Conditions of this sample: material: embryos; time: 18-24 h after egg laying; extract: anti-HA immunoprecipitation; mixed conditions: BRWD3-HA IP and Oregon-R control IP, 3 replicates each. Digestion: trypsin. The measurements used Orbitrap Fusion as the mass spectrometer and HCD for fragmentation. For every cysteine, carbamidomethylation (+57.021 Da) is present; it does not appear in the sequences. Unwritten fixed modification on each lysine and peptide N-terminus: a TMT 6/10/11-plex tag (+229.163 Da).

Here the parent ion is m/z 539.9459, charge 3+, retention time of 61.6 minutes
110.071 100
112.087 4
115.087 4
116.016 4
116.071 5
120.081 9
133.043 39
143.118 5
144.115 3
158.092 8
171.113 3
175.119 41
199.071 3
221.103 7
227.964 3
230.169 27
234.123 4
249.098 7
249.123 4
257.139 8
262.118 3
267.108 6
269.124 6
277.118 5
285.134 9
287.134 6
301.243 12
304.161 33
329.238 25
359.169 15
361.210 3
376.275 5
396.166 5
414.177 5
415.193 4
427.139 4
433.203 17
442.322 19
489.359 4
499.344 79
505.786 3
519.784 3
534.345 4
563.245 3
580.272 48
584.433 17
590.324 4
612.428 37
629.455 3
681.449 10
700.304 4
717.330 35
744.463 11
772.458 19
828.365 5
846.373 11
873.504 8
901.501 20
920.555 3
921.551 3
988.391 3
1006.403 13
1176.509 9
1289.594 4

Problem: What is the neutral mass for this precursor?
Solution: From (m/z − 1.00728) × 3 we get 1616.816 Da.

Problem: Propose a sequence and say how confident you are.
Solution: VLGLCEHFEER (confidence 99%)

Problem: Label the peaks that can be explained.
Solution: 110.071 -> H immonium | 112.087 -> R-NH3 immonium | 120.081 -> F immonium | 133.043 -> C(cam) immonium | 143.118 -> LG-CO internal | 158.092 -> y1-NH3 | 171.113 -> LG internal | 175.119 -> y1 | 230.169 -> whole tag | 249.098 -> EH-H2O internal | 249.123 -> FE-CO internal | 257.139 -> HF-CO internal | 267.108 -> EH internal | 277.118 -> FE internal | 285.134 -> HF internal | 287.134 -> y2-NH3 | 301.243 -> a1 | 304.161 -> y2 | 329.238 -> b1 | 359.169 -> y5++ | 396.166 -> EHF-H2O internal | 414.177 -> EHF internal | 415.193 -> y3-H2O | 427.139 -> CEH internal | 433.203 -> y3 | 442.322 -> b2 | 499.344 -> b3 | 519.784 -> b7++ | 563.245 -> y4-NH3 | 580.272 -> y4 | 584.433 -> a4 | 612.428 -> b4 | 700.304 -> y5-NH3 | 717.330 -> y5 | 744.463 -> a5 | 772.458 -> b5 | 828.365 -> y6-H2O | 846.373 -> y6 | 873.504 -> a6 | 901.501 -> b6 | 988.391 -> y7-H2O | 1006.403 -> y7 | 1176.509 -> y9 | 1289.594 -> y10

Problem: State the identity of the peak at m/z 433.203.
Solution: The peak at m/z 433.203 belongs to y3, i.e. the last 3 residues (EER), charge 1+.

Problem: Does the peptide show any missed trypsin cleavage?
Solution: No.

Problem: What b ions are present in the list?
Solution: b1, b2, b3, b4, b5, b6 and b7.

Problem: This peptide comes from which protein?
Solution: T-complex protein 1 subunit eta (CCT7, Q9VHL2), residues 340 to 350.